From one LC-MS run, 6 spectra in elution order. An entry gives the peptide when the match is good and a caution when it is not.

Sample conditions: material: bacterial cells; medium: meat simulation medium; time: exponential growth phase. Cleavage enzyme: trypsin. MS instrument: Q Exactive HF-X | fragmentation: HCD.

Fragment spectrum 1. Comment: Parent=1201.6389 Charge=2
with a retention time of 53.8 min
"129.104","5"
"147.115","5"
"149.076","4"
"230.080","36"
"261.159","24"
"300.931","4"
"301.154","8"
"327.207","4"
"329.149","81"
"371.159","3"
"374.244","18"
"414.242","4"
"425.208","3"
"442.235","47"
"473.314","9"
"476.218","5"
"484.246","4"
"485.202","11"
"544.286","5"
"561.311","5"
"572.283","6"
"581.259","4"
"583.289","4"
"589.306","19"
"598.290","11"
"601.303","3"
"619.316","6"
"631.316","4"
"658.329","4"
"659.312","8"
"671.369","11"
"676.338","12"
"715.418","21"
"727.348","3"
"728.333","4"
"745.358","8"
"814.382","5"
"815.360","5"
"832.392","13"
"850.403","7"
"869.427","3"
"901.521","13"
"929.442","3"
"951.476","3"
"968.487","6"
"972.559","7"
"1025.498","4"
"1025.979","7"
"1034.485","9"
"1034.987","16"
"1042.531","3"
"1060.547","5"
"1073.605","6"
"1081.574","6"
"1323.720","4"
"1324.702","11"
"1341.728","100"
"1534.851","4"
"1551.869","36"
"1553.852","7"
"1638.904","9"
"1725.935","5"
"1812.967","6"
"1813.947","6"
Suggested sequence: DNVIFSSSPIPGNTASVNQVINK via the M+1 peak (0.99)
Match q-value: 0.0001
Order taken from the database: D1-N2, P9-I10, P11-N13, S16-V17, N18-Q19
Fragment assignments:
"129.104","5" [y1-H2O]
"147.115","5" [y1]
"149.076","4" [?]
"230.080","36" [b2]
"261.159","24" [y2]
"300.931","4" [?]
"301.154","8" [a3]
"327.207","4" [internal NVI]
"329.149","81" [b3]
"371.159","3" [?]
"374.244","18" [y3]
"414.242","4" [a4]
"425.208","3" [b4-NH3]
"442.235","47" [b4]
"473.314","9" [y4]
"476.218","5" [?]
"484.246","4" [?]
"485.202","11" [?]
"544.286","5" [?]
"561.311","5" [a5]
"572.283","6" [b5-NH3]
"581.259","4" [?]
"583.289","4" [?]
"589.306","19" [b5]
"598.290","11" [?]
"601.303","3" [?]
"619.316","6" [?]
"631.316","4" [?]
"658.329","4" [b6-H2O]
"659.312","8" [b6-NH3]
"671.369","11" [y13++]
"676.338","12" [b6]
"715.418","21" [y6]
"727.348","3" [?]
"728.333","4" [?]
"745.358","8" [b7-H2O]
"814.382","5" [?]
"815.360","5" [?]
"832.392","13" [b8-H2O]
"850.403","7" [b8]
"869.427","3" [?]
"901.521","13" [y8]
"929.442","3" [b9-H2O]
"951.476","3" [?]
"968.487","6" [?]
"972.559","7" [y9]
"1025.498","4" [?]
"1025.979","7" [?]
"1034.485","9" [?]
"1034.987","16" [?]
"1042.531","3" [b10-H2O]
"1060.547","5" [b10]
"1073.605","6" [y10]
"1081.574","6" [?]
"1323.720","4" [y13-H2O]
"1324.702","11" [y13-NH3]
"1341.728","100" [y13]
"1534.851","4" [y15-NH3]
"1551.869","36" [y15]
"1553.852","7" [?]
"1638.904","9" [y16]
"1725.935","5" [y17]
"1812.967","6" [y18]
"1813.947","6" [?]

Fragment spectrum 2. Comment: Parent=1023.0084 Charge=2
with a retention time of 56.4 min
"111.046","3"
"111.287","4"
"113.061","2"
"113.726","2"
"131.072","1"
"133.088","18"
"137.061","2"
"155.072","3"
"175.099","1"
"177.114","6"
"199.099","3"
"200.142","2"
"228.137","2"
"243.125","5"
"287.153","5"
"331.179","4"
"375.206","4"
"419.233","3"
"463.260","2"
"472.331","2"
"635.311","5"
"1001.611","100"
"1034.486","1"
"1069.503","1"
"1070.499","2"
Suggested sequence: QVLENYNITAFDPDFEK via the M+2 peak (0.55)
Fragment assignments:
"111.046","3" [?]
"111.287","4" [?]
"113.061","2" [?]
"113.726","2" [?]
"131.072","1" [?]
"133.088","18" [?]
"137.061","2" [?]
"155.072","3" [?]
"175.099","1" [?]
"177.114","6" [?]
"199.099","3" [?]
"200.142","2" [a2]
"228.137","2" [b2]
"243.125","5" [?]
"287.153","5" [?]
"331.179","4" [?]
"375.206","4" [?]
"419.233","3" [?]
"463.260","2" [?]
"472.331","2" [?]
"635.311","5" [y5]
"1001.611","100" [?]
"1034.486","1" [?]
"1069.503","1" [y9]
"1070.499","2" [y9 13C]

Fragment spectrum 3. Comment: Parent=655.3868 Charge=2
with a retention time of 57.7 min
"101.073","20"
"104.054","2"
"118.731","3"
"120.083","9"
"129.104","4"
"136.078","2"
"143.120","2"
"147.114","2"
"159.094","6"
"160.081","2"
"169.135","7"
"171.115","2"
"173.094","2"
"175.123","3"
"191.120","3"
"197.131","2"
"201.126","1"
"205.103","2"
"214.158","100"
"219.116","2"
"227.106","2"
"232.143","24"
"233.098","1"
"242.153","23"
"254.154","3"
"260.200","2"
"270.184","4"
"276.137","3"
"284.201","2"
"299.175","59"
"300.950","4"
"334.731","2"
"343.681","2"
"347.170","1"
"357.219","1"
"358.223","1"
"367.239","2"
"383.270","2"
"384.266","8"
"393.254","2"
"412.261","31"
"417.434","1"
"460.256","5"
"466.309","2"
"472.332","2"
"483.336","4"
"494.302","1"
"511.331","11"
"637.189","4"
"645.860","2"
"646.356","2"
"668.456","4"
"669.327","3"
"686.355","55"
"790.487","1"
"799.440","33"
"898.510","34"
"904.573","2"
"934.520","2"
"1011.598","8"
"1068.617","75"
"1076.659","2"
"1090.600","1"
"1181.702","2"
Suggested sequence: [Carbamidomethyl]-AIGLVIPELDGR (0.85)
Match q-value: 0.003
Order taken from the database: P7-E8
Fragment assignments:
"101.073","20" [a1]
"104.054","2" [?]
"118.731","3" [?]
"120.083","9" [?]
"129.104","4" [?]
"136.078","2" [?]
"143.120","2" [internal IG-CO]
"147.114","2" [?]
"159.094","6" [?]
"160.081","2" [?]
"169.135","7" [?]
"171.115","2" [internal IG]
"173.094","2" [?]
"175.123","3" [y1]
"191.120","3" [?]
"197.131","2" [?]
"201.126","1" [?]
"205.103","2" [?]
"214.158","100" [a2]
"219.116","2" [?]
"227.106","2" [internal PE]
"232.143","24" [y2]
"233.098","1" [?]
"242.153","23" [b2]
"254.154","3" [?]
"260.200","2" [?]
"270.184","4" [internal GLV]
"276.137","3" [?]
"284.201","2" [internal IGL]
"299.175","59" [b3]
"300.950","4" [?]
"334.731","2" [?]
"343.681","2" [y6++]
"347.170","1" [y3]
"357.219","1" [?]
"358.223","1" [?]
"367.239","2" [?]
"383.270","2" [internal IGLV]
"384.266","8" [a4]
"393.254","2" [?]
"412.261","31" [b4]
"417.434","1" [?]
"460.256","5" [y4]
"466.309","2" [?]
"472.332","2" [?]
"483.336","4" [a5]
"494.302","1" [?]
"511.331","11" [b5]
"637.189","4" [?]
"645.860","2" [?]
"646.356","2" [?]
"668.456","4" [?]
"669.327","3" [y6-NH3]
"686.355","55" [y6]
"790.487","1" [?]
"799.440","33" [y7]
"898.510","34" [y8]
"904.573","2" [?]
"934.520","2" [?]
"1011.598","8" [y9]
"1068.617","75" [y10]
"1076.659","2" [?]
"1090.600","1" [?]
"1181.702","2" [y11]

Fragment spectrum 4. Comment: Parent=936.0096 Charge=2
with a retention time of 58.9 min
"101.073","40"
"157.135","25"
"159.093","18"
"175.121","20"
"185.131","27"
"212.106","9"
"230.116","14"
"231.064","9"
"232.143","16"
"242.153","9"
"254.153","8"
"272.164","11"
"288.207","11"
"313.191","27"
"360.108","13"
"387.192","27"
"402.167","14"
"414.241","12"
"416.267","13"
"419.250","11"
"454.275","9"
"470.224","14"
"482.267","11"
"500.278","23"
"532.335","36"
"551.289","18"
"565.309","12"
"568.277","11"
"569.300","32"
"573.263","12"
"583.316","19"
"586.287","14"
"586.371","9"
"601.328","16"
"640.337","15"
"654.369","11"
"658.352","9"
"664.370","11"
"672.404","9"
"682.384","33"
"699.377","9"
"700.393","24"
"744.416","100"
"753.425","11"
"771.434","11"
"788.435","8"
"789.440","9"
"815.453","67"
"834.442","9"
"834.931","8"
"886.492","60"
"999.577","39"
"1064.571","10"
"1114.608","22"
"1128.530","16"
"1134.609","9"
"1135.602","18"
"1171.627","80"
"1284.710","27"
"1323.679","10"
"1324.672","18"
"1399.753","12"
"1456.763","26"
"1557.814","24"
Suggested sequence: ALQTGDLGDLAAPDLMIR via the M+1 peak (0.99)
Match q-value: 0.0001
Order taken from the database: A1-L2, P13-D14
Fragment assignments:
"101.073","40" [immonium Q]
"157.135","25" [a2]
"159.093","18" [?]
"175.121","20" [y1]
"185.131","27" [b2]
"212.106","9" [internal QT-H2O]
"230.116","14" [internal QT]
"231.064","9" [?]
"232.143","16" [?]
"242.153","9" [internal LQ]
"254.153","8" [?]
"272.164","11" [?]
"288.207","11" [y2]
"313.191","27" [b3]
"360.108","13" [?]
"387.192","27" [internal TGDL]
"402.167","14" [internal QTGD]
"414.241","12" [b4]
"416.267","13" [?]
"419.250","11" [y3]
"454.275","9" [?]
"470.224","14" [?]
"482.267","11" [?]
"500.278","23" [?]
"532.335","36" [y4]
"551.289","18" [?]
"565.309","12" [?]
"568.277","11" [b6-H2O]
"569.300","32" [?]
"573.263","12" [?]
"583.316","19" [?]
"586.287","14" [b6]
"586.371","9" [?]
"601.328","16" [?]
"640.337","15" [?]
"654.369","11" [?]
"658.352","9" [?]
"664.370","11" [?]
"672.404","9" [?]
"682.384","33" [?]
"699.377","9" [b7]
"700.393","24" [?]
"744.416","100" [y6]
"753.425","11" [?]
"771.434","11" [?]
"788.435","8" [?]
"789.440","9" [?]
"815.453","67" [y7]
"834.442","9" [y16-H2O++]
"834.931","8" [y16-NH3++]
"886.492","60" [y8]
"999.577","39" [y9]
"1064.571","10" [?]
"1114.608","22" [y10]
"1128.530","16" [?]
"1134.609","9" [?]
"1135.602","18" [?]
"1171.627","80" [y11]
"1284.710","27" [y12]
"1323.679","10" [?]
"1324.672","18" [?]
"1399.753","12" [y13]
"1456.763","26" [y14]
"1557.814","24" [y15]

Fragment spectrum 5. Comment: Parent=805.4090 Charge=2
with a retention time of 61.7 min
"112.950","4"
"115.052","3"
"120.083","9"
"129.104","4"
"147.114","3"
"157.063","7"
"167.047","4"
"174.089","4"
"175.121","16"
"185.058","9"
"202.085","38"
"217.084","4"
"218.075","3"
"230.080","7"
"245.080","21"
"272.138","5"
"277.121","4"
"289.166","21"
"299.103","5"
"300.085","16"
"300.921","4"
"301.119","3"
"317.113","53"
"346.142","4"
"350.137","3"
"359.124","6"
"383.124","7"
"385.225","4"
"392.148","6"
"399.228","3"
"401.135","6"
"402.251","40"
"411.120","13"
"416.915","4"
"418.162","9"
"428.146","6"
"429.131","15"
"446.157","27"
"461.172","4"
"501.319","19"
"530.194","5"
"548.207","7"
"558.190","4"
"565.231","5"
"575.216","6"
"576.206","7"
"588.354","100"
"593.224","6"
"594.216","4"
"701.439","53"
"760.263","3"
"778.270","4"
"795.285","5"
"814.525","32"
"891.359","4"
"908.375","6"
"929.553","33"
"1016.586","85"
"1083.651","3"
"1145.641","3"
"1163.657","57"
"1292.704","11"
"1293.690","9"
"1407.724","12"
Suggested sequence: SNDEFSDLISVLNR via the M+1 peak (0.99)
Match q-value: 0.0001
Protein match: histidine kinase (C122C_0997, A0A9Q3SYC8)
Protein positions: 110-123
Order taken from the database: S1-N2
Fragment assignments:
"112.950","4" [?]
"115.052","3" [?]
"120.083","9" [immonium F]
"129.104","4" [?]
"147.114","3" [?]
"157.063","7" [?]
"167.047","4" [?]
"174.089","4" [a2]
"175.121","16" [y1]
"185.058","9" [b2-NH3]
"202.085","38" [b2]
"217.084","4" [internal DE-CO]
"218.075","3" [?]
"230.080","7" [internal ND]
"245.080","21" [internal DE]
"272.138","5" [y2-NH3]
"277.121","4" [internal EF]
"289.166","21" [y2]
"299.103","5" [b3-H2O]
"300.085","16" [b3-NH3]
"300.921","4" [?]
"301.119","3" [?]
"317.113","53" [b3]
"346.142","4" [?]
"350.137","3" [internal FSD]
"359.124","6" [internal NDE]
"383.124","7" [?]
"385.225","4" [y3-NH3]
"392.148","6" [internal DEF]
"399.228","3" [?]
"401.135","6" [?]
"402.251","40" [y3]
"411.120","13" [?]
"416.915","4" [?]
"418.162","9" [a4]
"428.146","6" [b4-H2O]
"429.131","15" [b4-NH3]
"446.157","27" [b4]
"461.172","4" [?]
"501.319","19" [y4]
"530.194","5" [?]
"548.207","7" [?]
"558.190","4" [?]
"565.231","5" [a5]
"575.216","6" [b5-H2O]
"576.206","7" [b5-NH3]
"588.354","100" [y5]
"593.224","6" [b5]
"594.216","4" [?]
"701.439","53" [y6]
"760.263","3" [?]
"778.270","4" [b7-NH3]
"795.285","5" [b7]
"814.525","32" [y7]
"891.359","4" [?]
"908.375","6" [b8]
"929.553","33" [y8]
"1016.586","85" [y9]
"1083.651","3" [?]
"1145.641","3" [y10-H2O]
"1163.657","57" [y10]
"1292.704","11" [y11]
"1293.690","9" [?]
"1407.724","12" [y12]

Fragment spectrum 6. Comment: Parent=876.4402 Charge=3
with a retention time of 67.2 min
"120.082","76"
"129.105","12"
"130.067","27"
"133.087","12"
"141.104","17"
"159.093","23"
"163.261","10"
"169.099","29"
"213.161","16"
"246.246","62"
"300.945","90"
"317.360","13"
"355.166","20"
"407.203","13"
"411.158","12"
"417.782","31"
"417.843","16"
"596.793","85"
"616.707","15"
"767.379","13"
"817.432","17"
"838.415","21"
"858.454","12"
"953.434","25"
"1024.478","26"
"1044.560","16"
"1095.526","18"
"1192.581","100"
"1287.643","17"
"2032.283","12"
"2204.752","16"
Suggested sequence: DKIMTDLINWGFPAADAFNVMEK via the M+1 peak (0.90)
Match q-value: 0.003
Order taken from the database: D1-L7, I8-N9, W10-G11, F18-V20, M21-K23
Fragment assignments:
"120.082","76" [immonium F]
"129.105","12" [y1-H2O]
"130.067","27" [y2-NH3++]
"133.087","12" [?]
"141.104","17" [internal PA-CO]
"159.093","23" [immonium W]
"163.261","10" [?]
"169.099","29" [internal PA]
"213.161","16" [?]
"246.246","62" [?]
"300.945","90" [?]
"317.360","13" [?]
"355.166","20" [internal PAAD]
"407.203","13" [y3]
"411.158","12" [?]
"417.782","31" [?]
"417.843","16" [?]
"596.793","85" [y11++]
"616.707","15" [?]
"767.379","13" [y6]
"817.432","17" [b7]
"838.415","21" [y7]
"858.454","12" [?]
"953.434","25" [y8]
"1024.478","26" [y9]
"1044.560","16" [b9]
"1095.526","18" [y10]
"1192.581","100" [y11]
"1287.643","17" [b11]
"2032.283","12" [?]
"2204.752","16" [?]